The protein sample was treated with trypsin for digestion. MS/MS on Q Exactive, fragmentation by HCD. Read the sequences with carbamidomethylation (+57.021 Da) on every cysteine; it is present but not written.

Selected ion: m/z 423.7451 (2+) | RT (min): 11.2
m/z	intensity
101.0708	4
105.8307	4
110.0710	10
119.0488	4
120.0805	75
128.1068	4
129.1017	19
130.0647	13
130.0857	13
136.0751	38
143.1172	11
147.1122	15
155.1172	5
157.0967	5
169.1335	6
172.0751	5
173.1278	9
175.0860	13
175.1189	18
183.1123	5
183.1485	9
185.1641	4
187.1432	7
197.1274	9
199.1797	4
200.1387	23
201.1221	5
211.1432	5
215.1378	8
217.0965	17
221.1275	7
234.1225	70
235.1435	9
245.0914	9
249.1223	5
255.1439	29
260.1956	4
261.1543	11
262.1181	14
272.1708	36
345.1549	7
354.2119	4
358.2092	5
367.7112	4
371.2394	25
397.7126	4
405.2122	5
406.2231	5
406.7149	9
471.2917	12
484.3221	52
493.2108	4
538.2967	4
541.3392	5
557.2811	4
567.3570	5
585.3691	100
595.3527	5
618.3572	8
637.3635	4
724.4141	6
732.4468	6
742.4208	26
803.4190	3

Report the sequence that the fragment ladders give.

With m/z 423.7451 and charge 2+, the precursor has a neutral mass of 845.476 Da.

The y series goes from the C-terminus, and its starting value is water plus a proton (19.018):
y1 175.1189: +156.1011 = R
y2 272.1708: +97.0519 = P
y3 371.2394: +99.0686 = V
y4 484.3221: +113.0827 = L/I
y5 585.3691: +101.0470 = T
y6 732.4468: +147.0777 = F
Intact peptide (MH+) less the final y ion: 114.04 = N

The matching sequence is NFTLVPR, which has a calculated mass of 845.476 Da. The mass differences alone cannot distinguish L from I.

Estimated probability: 99%
Marked peaks: y5 585.3691, F immonium 120.0805, a2 234.1225, y4 484.3221, y2 272.1708, y2-17 255.1439, y3 371.2394, y1 175.1189, b2 262.1181, b2-17 245.0914, internal VP 197.1274, internal TL 215.1378, b3-18 345.1549, internal FT-28 221.1275, internal TL-28 187.1432, internal VP-28 169.1335, y6 732.4468, y5-18 567.3570, y6-17(2+) 358.2092, internal FT 249.1223, y3-17 354.2119